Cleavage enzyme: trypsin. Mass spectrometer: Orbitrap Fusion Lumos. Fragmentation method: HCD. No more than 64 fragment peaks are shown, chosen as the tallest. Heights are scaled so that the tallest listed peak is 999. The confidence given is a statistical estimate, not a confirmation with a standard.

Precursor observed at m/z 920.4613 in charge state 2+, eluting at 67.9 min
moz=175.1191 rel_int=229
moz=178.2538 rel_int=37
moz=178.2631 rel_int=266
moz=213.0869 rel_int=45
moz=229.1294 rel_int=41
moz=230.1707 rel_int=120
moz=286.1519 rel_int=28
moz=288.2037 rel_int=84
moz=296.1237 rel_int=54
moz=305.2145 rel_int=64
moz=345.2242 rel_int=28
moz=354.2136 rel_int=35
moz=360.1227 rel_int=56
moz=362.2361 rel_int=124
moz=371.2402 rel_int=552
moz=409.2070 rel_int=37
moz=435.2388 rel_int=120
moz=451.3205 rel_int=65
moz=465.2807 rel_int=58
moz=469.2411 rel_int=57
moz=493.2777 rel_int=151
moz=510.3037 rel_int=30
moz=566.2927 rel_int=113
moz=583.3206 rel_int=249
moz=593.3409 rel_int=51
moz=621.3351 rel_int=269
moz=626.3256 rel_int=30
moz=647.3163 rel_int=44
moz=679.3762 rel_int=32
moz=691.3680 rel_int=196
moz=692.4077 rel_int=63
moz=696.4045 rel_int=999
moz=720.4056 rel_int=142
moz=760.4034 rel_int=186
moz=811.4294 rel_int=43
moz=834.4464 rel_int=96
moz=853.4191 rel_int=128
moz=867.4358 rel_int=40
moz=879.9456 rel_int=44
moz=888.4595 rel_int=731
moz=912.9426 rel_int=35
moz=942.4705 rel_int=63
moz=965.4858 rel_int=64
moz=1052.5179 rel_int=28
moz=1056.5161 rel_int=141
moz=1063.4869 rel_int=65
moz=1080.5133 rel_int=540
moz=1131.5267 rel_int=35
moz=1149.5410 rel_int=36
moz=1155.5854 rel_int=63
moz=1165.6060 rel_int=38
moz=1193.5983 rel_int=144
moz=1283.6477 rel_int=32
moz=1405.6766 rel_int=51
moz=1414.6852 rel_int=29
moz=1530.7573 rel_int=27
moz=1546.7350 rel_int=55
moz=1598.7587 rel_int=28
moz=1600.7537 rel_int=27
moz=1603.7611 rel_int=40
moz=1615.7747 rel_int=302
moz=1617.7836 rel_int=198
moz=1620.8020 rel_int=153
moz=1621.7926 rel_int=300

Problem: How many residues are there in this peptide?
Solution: Residues: 13.

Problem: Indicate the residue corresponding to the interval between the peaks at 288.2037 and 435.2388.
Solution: Taking the difference yields 147.0351, in agreement with methionine (M) with oxidation, residue mass 147.0354.

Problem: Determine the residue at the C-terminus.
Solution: Arginine, i.e. R.

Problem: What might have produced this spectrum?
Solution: (tmtpro)-GMQVNMDIPDM(ox)LR - 99%

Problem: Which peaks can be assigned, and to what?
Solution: 175.12 y1, 288.20 y2, 305.21 whole tag, 360.12 PDM(ox) internal, 362.24 b1, 371.24 y3-CH4SO, 435.24 y3, 465.28 a2, 493.28 b2, 583.32 y5-CH4SO, 593.34 a3, 621.34 b3, 647.32 y5, 692.41 a4, 696.40 y6-CH4SO, 720.41 b4, 760.40 y6, 811.43 y7-CH4SO, 834.45 b5, 888.46 parent-CH4SO++, 942.47 y8-CH4SO, 965.49 b6, 1052.52 a7, 1056.52 y9-CH4SO, 1063.49 b7-NH3, 1080.51 b7, 1155.59 y10-CH4SO, 1165.61 a8, 1193.60 b8, 1283.65 y11-CH4SO, 1405.68 b10, 1414.69 y12-CH4SO

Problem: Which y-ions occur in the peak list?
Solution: y1, y2, y3, y5 and y6.

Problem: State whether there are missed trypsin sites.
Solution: Missed cleavages: none.